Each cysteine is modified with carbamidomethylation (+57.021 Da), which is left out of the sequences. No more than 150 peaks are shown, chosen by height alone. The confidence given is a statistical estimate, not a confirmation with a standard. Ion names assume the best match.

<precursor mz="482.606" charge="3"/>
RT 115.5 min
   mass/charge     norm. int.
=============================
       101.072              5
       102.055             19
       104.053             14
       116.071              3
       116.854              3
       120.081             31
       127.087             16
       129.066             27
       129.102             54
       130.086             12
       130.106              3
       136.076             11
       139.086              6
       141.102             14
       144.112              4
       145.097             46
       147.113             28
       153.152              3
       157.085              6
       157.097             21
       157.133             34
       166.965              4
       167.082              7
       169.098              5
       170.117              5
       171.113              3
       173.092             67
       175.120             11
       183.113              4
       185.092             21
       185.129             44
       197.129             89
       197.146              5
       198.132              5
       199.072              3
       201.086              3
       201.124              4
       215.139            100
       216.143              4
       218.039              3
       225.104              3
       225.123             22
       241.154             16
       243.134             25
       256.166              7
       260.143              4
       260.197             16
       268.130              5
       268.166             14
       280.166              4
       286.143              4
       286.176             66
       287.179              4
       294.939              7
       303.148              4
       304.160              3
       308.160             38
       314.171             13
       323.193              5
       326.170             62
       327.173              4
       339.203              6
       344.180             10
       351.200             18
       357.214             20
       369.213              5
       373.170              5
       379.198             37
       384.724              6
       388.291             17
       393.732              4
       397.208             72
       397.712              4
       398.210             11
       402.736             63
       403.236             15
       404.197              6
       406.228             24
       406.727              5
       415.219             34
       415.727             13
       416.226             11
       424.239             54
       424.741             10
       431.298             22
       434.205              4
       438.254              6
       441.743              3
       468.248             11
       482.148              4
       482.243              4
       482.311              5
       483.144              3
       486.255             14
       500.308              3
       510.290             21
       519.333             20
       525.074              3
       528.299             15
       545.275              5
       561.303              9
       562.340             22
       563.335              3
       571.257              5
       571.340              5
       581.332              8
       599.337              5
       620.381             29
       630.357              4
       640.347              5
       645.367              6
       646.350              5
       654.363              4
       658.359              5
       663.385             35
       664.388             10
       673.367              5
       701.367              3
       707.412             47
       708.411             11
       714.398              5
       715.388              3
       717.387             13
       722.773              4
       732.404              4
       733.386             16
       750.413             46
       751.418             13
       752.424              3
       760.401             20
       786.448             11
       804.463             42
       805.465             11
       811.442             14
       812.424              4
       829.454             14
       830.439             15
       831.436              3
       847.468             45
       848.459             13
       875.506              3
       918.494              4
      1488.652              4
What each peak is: [(147.113, "y1+"), (260.197, "y2+"), (431.298, "y3+"), (562.340, "y4+"), (663.385, "y5+"), (750.413, "y6+"), (847.468, "y7+"), (424.239, "y7++"), (243.134, "b2+"), (344.180, "b3+"), (415.219, "b4+"), (528.299, "b5+"), (599.337, "b6+"), (129.102, "y1-H2O+"), (130.086, "y1-NH3+"), (645.367, "y5-H2O+"), (323.193, "y5-H2O++"), (732.404, "y6-H2O+"), (733.386, "y6-NH3+"), (829.454, "y7-H2O+"), (830.439, "y7-NH3+"), (415.727, "y7-NH3++"), (225.123, "b2-H2O+"), (326.170, "b3-H2O+"), (397.208, "b4-H2O+"), (510.290, "b5-H2O+"), (581.332, "b6-H2O+"), (102.055, "a1+"), (215.139, "a2+"), (500.308, "a5+"), (571.340, "a6+"), (256.166, "internal ALA"), (268.166, "internal ITA-H2O"), (286.176, "internal ITA"), (357.214, "internal TALA"), (369.213, "internal LAPS"), (404.197, "internal TMK(+43.01)"), (701.367, "internal PSTMK(+43.01)I"), (104.053, "M immonium"), (130.106, "y1-H2O+ M+1"), (216.143, "a2+ M+1"), (287.179, "internal ITA M+1"), (327.173, "b3-H2O+ M+1"), (398.210, "b4-H2O+ M+1"), (416.226, "y7-NH3++ M+1"), (424.741, "y7++ M+1"), (664.388, "y5+ M+1"), (751.418, "y6+ M+1"), (752.424, "y6+ M+2"), (831.436, "y7-NH3+ M+1")]
Match: EITALAPSTMK(+43.01)IK
Certainty: 0.99
Elemental formula: C63H112N16O20S
Backbone bonds with an ion: 11 of 12
Neutral mass: 1444.796 Da

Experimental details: Species of origin: Homo sapiens. Sample details: material: saphenous vein tissue; clinical group: normal saphenous vein; extract: 4 M guanidine hydrochloride extract. Cleavage enzyme: trypsin. Fragmented using HCD.